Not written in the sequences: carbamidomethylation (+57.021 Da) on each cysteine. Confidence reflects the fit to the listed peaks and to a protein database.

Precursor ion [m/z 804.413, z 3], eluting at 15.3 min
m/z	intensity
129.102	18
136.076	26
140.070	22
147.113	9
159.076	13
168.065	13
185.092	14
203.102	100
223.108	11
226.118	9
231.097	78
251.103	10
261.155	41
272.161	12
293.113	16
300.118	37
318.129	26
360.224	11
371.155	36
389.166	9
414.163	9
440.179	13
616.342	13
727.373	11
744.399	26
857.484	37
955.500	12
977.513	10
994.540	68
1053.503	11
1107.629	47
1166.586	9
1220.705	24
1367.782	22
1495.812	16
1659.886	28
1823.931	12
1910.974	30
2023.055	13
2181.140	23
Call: TESALSYYEFLLHIQQQVNK
Reliability: secure, 99%
Formula: C110H167N27O34
Backbone bonds with an ion: 15 of 19
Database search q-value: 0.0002
Precursor neutral mass: 2410.217 Da
Residues the ladder does not order: T1-E2, S6-Y7, Y8-E9
Peak assignments: 147.113 (y1); 261.155 (y2); 360.224 (y3); 616.342 (y5); 744.399 (y6); 857.484 (y7); 994.540 (y8); 1107.629 (y9); 1220.705 (y10); 1367.782 (y11); 1659.886 (y13); 955.500 (y15 2+); 2023.055 (y16); 2181.140 (y18); 231.097 (b2); 318.129 (b3); 389.166 (b4); 129.102 (y1-H2O); 727.373 (y6-NH3); 977.513 (y8-NH3); 300.118 (b3-H2O); 371.155 (b4-H2O); 203.102 (a2); 159.076 (internal SA); 223.108 (internal SY-CO); 251.103 (internal SY); 272.161 (internal SAL); 293.113 (internal YE); 414.163 (internal SYY); 440.179 (internal YEF); 136.076 (immonium Y)

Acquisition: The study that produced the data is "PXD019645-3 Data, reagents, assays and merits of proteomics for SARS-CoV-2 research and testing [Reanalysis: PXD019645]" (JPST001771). The sample: material: cells. The protease used was trypsin. Instrument of acquisition: Orbitrap Fusion Lumos.